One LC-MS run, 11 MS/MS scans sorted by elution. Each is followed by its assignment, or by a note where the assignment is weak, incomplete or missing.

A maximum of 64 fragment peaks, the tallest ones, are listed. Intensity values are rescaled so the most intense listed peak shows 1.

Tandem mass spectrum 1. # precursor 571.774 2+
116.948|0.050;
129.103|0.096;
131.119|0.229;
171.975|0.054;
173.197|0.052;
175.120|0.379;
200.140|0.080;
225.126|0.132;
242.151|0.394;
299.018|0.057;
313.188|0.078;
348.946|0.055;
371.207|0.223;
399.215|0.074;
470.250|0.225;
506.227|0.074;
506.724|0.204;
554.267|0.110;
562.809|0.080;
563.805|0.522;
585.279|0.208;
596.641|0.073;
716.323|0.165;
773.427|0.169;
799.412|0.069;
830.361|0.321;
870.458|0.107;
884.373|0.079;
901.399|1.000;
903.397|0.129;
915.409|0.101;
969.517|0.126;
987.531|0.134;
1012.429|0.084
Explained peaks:
175.120	y1
399.215	y3
470.250	y4
585.279	y5
716.323	y6
830.361	y7
901.399	y8
242.151	b2
313.188	b3
884.373	y8-NH3
1012.429	y9-NH3
506.227	y9-H2O++
506.724	y9-NH3++
225.126	b2-NH3
Hits:
* IQANMDASHR (0.99)
Bond coverage: 7 of 9 | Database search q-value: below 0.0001 | Protein match: Peptide chain release factor 3 (prfC, A0A8S0Y386) | Location: 324-333
Apparently also in the isolation window: RVDSQAAAAVR [z=2] - b3 371.207, y8 773.427, b8 799.412, b10 969.517, y10 987.531

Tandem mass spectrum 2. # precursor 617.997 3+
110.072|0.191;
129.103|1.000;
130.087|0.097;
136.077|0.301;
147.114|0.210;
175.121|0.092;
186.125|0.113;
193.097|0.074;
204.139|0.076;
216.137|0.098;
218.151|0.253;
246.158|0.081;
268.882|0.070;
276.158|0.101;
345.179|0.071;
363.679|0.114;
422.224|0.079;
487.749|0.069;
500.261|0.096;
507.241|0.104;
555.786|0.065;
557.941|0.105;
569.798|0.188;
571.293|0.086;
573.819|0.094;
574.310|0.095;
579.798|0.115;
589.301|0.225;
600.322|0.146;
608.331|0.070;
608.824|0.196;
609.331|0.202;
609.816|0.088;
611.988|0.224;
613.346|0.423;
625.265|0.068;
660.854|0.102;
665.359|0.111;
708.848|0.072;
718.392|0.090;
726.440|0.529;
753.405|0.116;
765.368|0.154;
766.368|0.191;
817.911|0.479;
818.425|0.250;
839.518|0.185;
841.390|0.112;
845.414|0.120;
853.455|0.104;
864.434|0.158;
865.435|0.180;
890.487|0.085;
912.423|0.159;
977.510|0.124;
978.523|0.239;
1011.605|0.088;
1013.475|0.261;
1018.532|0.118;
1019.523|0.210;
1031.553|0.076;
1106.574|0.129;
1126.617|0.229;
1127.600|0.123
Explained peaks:
147.114	y1
218.151	y2
589.301	y6
363.679	y7++
841.390	y8
912.423	y9
1013.475	y10
507.241	y10++
500.261	b5
613.346	b6
726.440	b7
839.518	b8
1011.605	b10
1126.617	b11
660.854	b13++
753.405	b15++
817.911	b16++
853.455	b17++
129.103	y1-H2O
130.087	y1-NH3
571.293	y6-H2O
718.392	y14-H2O++
611.988	prec-H2O+++
110.072	imm. H
Hits:
* RQGGTLLITADHGNAEAK (0.99)
Bond coverage: 12 of 17 | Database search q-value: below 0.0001 | Protein match: 2,3-bisphosphoglycerate-independent phosphoglycerate mutase (gpmI, A0A8S0X310) | Location: 445-462

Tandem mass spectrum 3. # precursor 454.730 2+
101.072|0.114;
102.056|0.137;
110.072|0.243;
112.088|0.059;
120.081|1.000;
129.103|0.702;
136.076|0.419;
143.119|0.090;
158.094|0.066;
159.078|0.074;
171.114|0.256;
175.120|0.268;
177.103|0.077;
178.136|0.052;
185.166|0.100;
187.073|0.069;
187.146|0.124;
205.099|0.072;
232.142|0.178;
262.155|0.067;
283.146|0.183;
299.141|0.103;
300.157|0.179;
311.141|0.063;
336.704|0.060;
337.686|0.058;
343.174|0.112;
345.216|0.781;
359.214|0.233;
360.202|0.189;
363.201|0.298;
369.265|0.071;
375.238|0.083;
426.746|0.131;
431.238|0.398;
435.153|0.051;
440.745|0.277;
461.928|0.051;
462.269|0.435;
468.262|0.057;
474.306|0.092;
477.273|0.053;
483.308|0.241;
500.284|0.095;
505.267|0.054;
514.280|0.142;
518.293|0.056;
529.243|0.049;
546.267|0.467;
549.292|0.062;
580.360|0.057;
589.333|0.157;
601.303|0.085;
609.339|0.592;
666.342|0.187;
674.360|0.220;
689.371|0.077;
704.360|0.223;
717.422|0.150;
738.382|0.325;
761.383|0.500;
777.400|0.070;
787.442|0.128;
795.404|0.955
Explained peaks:
175.120	y1
262.155	y2
375.238	y3
474.306	y4
589.333	y5
704.360	y6
761.383	y7
205.099	b2
435.153	b4
158.094	y1-NH3
177.103	a2
112.088	imm. R-NH3
120.081	imm. F
Hits:
* FGDDVISR (0.99)
Bond coverage: 7 of 7 | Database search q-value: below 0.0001 | Protein match: 2Fe-2S ferredoxin-type iron-sulfur binding domain protein (DEACI_1302, A0A8S0WPD4) | Location: 247-254
Apparently also in the isolation window: LVRNPHYFLKDAQGR [z=4] - y2 232.142, y3 360.202, b3 369.265, y4 431.238, b4 483.308, y5 546.267, b5 580.360, y6 674.360, b6 717.422, y7 787.442

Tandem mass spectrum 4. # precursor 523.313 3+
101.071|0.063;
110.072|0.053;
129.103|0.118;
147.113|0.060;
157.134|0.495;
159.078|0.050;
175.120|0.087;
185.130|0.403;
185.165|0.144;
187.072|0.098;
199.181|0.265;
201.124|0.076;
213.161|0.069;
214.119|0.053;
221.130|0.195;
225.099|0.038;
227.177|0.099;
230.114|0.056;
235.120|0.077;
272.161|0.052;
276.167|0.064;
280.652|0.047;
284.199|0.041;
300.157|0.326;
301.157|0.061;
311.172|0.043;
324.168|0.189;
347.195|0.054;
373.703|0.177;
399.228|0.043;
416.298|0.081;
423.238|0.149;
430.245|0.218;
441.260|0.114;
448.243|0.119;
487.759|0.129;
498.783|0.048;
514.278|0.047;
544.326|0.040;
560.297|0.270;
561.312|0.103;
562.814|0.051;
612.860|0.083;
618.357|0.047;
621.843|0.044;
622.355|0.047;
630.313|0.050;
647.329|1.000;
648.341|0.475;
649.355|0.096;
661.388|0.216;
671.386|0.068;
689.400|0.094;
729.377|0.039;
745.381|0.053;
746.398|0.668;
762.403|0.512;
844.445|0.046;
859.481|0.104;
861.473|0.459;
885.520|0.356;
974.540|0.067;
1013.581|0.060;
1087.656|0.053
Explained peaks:
147.113	y1
416.298	y3
618.357	y5
689.400	y6
885.520	y8
1013.581	y9
621.843	y11++
671.386	y12++
227.177	b2
129.103	y1-H2O
498.783	y9-NH3++
562.814	y10-NH3++
199.181	a2
101.071	imm. Q
Hits:
* LIVTQQPVASDIRK (0.90)
Bond coverage: 8 of 13 | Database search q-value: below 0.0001 | Protein match: Phosphate-specific transport system accessory protein PhoU (DEACI_0986, A0A8S0WM61) | Location: 66-79
Apparently also in the isolation window: ADIVSHFTR [z=2] - y1 175.120, b2 187.072, y2 276.167, b3 300.157, b4 399.228, y3 423.238, y4 560.297, y5 647.329, y6 746.398, y7 859.481

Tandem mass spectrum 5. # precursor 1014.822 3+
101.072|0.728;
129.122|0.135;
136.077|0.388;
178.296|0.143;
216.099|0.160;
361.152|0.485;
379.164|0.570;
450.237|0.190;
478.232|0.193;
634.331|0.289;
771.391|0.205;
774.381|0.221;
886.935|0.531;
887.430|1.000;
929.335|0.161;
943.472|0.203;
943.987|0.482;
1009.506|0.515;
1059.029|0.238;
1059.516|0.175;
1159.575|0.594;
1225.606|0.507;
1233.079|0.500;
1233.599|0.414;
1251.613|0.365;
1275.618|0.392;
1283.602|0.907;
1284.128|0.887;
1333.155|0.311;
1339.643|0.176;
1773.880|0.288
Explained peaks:
634.331	y6
771.391	y7
1225.606	y12
1339.643	y13
774.381	y15++
886.935	y17++
943.472	y18++
379.164	b3
478.232	b4
1233.599	b23++
361.152	b3-H2O
450.237	a4
101.072	imm. Q
136.077	imm. Y
887.430	y17++ 13C
Hits:
* YSQVTM(+15.99)SNVMLPQHANPSGNVHGGEIMK (0.45)
* YSQVTMSNVM(+15.99)LPQHANPSGNVHGGEIMK (0.45)
Protein match: Acyl-CoA hydrolase (DEACI_0894, A0A8S0WEL1) | Location: 8-35

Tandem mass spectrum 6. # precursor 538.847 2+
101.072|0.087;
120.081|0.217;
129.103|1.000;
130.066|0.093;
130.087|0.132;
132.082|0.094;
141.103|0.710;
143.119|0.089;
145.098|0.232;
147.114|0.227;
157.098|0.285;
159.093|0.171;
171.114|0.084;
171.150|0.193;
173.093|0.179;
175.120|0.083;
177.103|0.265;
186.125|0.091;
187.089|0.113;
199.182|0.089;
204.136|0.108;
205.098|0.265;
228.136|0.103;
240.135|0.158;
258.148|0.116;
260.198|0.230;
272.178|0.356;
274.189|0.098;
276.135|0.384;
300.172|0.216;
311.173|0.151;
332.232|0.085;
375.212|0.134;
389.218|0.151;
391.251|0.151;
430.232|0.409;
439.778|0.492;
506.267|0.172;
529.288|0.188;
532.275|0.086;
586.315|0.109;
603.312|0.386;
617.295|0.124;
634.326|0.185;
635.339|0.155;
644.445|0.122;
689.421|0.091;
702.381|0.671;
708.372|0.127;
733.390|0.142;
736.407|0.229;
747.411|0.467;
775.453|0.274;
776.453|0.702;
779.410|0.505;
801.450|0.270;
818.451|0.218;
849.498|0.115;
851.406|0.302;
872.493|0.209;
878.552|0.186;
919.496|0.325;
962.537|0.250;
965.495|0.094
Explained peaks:
147.114	y1
260.198	y2
644.445	y6
391.251	y7++
878.552	y8
439.778	y8++
129.103	y1-H2O
130.087	y1-NH3
171.150	a2
Hits:
* VVPHLTLGLK (0.90)
Bond coverage: 5 of 9 | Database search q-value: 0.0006 | Protein match: Aldolase-type TIM barrel (DEACI_0160, A0A8S0X6X4) | Location: 170-179
Apparently also in the isolation window: GFAVVAEEVR [z=2] - y1 175.120, b2 205.098, y2 274.189, b3 276.135, y4 532.275, y5 603.312, y6 702.381, y7 801.450, y8 872.493

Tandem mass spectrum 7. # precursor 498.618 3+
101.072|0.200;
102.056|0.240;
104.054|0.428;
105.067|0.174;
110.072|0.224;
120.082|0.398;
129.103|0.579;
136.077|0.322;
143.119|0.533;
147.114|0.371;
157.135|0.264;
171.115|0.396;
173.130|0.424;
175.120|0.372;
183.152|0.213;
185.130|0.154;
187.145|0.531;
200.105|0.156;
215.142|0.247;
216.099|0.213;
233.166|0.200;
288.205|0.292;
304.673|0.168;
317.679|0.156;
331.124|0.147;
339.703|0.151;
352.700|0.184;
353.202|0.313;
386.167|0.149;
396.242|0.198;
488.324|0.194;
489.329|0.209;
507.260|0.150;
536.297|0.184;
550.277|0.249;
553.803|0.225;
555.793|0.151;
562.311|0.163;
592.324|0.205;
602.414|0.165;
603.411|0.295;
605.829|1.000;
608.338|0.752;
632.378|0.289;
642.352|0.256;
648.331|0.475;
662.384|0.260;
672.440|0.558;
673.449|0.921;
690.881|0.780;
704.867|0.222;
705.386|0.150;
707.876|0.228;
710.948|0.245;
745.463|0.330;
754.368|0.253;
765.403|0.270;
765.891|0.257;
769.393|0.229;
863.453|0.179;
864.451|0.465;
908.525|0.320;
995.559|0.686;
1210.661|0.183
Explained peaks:
147.114	y1
632.378	y5
745.463	y6
908.525	y7
995.559	y8
562.311	y9++
1210.661	y10
605.829	y10++
690.881	y12++
171.115	b2
129.103	y1-H2O
553.803	y9-NH3++
143.119	a2
101.072	imm. Q
102.056	imm. E
136.077	imm. Y
Hits:
* LGISQSYISRLEK (0.99)
Bond coverage: 9 of 12 | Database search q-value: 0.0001 | Protein match: RNA polymerase sigma factor (DEACI_0181, A0A8S0X6Y0) | Location: 220-232

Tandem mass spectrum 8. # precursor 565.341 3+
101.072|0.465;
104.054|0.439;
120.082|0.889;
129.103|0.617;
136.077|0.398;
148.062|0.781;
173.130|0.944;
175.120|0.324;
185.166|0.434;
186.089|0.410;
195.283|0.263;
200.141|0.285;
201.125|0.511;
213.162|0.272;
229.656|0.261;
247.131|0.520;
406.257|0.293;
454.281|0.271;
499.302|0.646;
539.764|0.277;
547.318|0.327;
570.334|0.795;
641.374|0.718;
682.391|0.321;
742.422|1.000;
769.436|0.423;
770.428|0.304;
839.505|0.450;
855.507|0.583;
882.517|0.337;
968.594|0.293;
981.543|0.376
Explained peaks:
175.120	y1
499.302	y4
570.334	y5
641.374	y6
742.422	y7
855.507	y8
968.594	y9
839.505	b8
101.072	a2
Hits:
* AGQLLDKILTAANLPR (0.90)
Bond coverage: 7 of 15 | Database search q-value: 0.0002 | Protein match: Type-4 uracil-DNA glycosylase (DEACI_0387, A0A8S0WH84) | Location: 70-85

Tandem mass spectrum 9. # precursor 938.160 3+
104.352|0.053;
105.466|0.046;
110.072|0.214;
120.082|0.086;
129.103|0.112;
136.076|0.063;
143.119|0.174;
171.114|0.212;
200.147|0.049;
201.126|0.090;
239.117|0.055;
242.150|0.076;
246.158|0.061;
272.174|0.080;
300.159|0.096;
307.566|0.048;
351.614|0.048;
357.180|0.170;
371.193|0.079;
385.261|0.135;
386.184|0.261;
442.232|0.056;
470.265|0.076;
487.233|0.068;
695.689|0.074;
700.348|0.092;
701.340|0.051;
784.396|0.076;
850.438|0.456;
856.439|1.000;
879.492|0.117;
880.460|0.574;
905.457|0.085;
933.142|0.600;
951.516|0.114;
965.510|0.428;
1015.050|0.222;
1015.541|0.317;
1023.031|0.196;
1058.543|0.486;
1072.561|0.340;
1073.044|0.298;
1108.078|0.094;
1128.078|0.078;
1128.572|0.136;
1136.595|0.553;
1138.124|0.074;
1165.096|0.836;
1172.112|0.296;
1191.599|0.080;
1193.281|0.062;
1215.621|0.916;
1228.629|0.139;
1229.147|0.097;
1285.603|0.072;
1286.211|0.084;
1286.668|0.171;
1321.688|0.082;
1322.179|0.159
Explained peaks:
272.174	y2
385.261	y3
1191.599	y10
880.460	y15++
965.510	y17++
1015.050	y18++
1072.561	y19++
1136.595	y20++
1172.112	y21++
1321.688	y24++
171.114	b2
242.150	b3
357.180	b4
470.265	b5
784.396	b8
1128.078	y20-NH3++
143.119	a2
300.159	int(ADL)
371.193	int(ADLA)
136.076	imm. Y
1128.572	y20-NH3++ 13C
1322.179	y24++ 13C
Hits:
* AVADLAQDVGIPSLRDYGITEQDIPR (0.90)
Bond coverage: 12 of 25 | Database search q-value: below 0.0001 | Protein match: Alcohol dehydrogenase (DEACI_1273, A0A8S0X475) | Location: 335-360

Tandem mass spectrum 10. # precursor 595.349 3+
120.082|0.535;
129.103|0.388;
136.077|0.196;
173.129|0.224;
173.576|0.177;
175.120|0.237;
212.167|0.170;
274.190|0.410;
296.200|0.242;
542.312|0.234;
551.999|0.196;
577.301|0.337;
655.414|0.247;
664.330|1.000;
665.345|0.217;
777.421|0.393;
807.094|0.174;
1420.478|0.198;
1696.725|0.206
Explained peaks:
175.120	y1
274.190	y2
577.301	y5
664.330	y6
777.421	y7
655.414	b6
296.200	b3-H2O
173.129	a2
Hits:
* ISLLEVPALAISSTDVR (0.90)
Bond coverage: 6 of 16 | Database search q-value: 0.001 | Protein match: Probable nicotinate-nucleotide adenylyltransferase (nadD, A0A8S0XUG5) | Location: 181-197

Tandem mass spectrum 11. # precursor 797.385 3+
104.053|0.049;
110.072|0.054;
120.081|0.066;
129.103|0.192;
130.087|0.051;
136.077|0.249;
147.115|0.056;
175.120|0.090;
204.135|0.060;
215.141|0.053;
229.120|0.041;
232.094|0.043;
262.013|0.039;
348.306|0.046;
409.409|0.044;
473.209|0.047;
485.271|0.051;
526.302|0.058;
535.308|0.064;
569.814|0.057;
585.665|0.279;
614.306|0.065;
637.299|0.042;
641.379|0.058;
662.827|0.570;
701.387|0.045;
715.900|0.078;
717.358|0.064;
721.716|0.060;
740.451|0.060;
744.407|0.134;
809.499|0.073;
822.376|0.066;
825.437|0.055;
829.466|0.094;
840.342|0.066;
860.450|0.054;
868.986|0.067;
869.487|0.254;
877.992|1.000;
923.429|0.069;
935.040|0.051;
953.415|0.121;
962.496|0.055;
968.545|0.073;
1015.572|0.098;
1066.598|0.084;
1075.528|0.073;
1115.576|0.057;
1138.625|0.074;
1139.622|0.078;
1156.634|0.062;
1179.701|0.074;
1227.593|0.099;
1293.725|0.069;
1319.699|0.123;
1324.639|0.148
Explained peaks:
147.115	y1
204.135	y2
1227.593	y11
614.306	y11++
1324.639	y12
662.827	y12++
840.342	b7
953.415	b8
129.103	y1-H2O
130.087	y1-NH3
104.053	imm. M
136.077	imm. Y
Hits:
* MGLDYEMLLPPYDYDLASVGK (0.90)
Bond coverage: 6 of 20 | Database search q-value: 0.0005 | Protein match: Cytochrome-c oxidase (DEACI_0711, A0A8S0WEF1) | Location: 223-243
Apparently also in the isolation window: VRLTNGVEVTSYIPGIGHNLQEHSVVLVR [z=4] - y1 175.120, b6 641.379, y7 809.499, b8 869.487, y9 1066.598, b11 1156.634, y11 1293.725, b12 1319.699

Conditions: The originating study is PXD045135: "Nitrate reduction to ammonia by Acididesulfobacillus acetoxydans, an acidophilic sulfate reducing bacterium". The origin of the sample is Acididesulfobacillus acetoxydans. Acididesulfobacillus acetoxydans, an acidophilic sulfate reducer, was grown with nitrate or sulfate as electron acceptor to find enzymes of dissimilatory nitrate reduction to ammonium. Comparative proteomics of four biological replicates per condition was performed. Recorded for this sample: strain: DSM 29876; material: cells; medium: anoxic basal medium with glycerol and yeast extract; time: mid-exponential phase; treatment: nitrate as electron acceptor (20 mM nitrate). Protease used: trypsin. The measurements used Orbitrap Exploris 480 as the mass spectrometer and HCD for fragmentation.